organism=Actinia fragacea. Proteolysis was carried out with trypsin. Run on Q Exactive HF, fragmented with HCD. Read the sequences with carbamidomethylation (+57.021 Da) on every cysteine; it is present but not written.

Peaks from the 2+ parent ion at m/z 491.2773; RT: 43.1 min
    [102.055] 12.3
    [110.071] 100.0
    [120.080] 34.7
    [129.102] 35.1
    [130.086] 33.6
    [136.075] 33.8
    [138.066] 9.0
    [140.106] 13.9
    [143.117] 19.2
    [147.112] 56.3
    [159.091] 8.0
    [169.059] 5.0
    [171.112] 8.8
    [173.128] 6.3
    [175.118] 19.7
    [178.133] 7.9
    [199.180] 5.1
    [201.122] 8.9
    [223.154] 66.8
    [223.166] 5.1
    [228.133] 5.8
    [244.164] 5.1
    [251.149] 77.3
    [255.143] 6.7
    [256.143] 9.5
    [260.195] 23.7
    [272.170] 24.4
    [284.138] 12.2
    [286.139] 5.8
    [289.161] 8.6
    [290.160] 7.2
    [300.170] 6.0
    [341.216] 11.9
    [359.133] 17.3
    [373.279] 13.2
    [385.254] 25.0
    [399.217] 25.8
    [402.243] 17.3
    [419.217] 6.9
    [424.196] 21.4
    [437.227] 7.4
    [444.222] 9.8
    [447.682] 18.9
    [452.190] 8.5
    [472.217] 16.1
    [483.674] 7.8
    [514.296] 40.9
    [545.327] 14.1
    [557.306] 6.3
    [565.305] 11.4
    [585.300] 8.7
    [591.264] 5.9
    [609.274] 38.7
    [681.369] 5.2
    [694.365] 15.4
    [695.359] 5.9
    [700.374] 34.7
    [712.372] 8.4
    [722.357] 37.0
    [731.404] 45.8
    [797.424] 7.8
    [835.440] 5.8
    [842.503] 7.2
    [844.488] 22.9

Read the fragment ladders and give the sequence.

Neutral mass 980.540 Da (precursor m/z 491.2773, 2+).

y ions, from the C-terminus, starting at water plus a proton (19.018):
y1 147.112: +128.094 = K
y2 260.195: +113.083 = L/I
y3 373.279: +113.084 = L/I
y5 545.327: +172.048 = perhaps D + G (order unknown)
y6 731.404: +186.077 = W
y7 844.488: +113.084 = L/I
Interval from the last y ion to the full peptide (MH+): 137.06 = H

b ladder as read from the N-terminus, with a proton (1.007) as the base:
b2 251.149: +250.142 = perhaps H + L/I (order unknown)
b3 437.227: +186.078 = W
b5 609.274: +172.047 = perhaps D + G (order unknown)
b6 722.357: +113.083 = L/I
b7 835.440: +113.083 = L/I
Remaining mass between the last b ion and MH+ - H2O: 128.10 = K

Combined: HLW<172.047>LLK. These steps give only the mass of each gap. L is written for L/I.

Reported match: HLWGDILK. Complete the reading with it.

Gap 172.047 -> GD (172.048)
Calculated mass 980.544 Da; observed 980.540 Da.

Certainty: 99%
Identified fragments: 110.071 -> imm(H); 251.149 -> b2+; 223.154 -> a2+; 147.112 -> y1+; 731.404 -> y6+; 609.274 -> b5+; 722.357 -> b6+; 129.102 -> y1-H2O+; 130.086 -> y1-NH3+; 260.195 -> y2+; 844.488 -> y7+; 359.133 -> int WGD; 472.217 -> int LWGD; 694.365 -> a6+; 545.327 -> y5+; 373.279 -> y3+; 159.091 -> imm(W); 437.227 -> b3+; 419.217 -> b3-H2O+; 300.170 -> int LW; 591.264 -> b5-H2O+; 286.139 -> int GDI; 835.440 -> b7+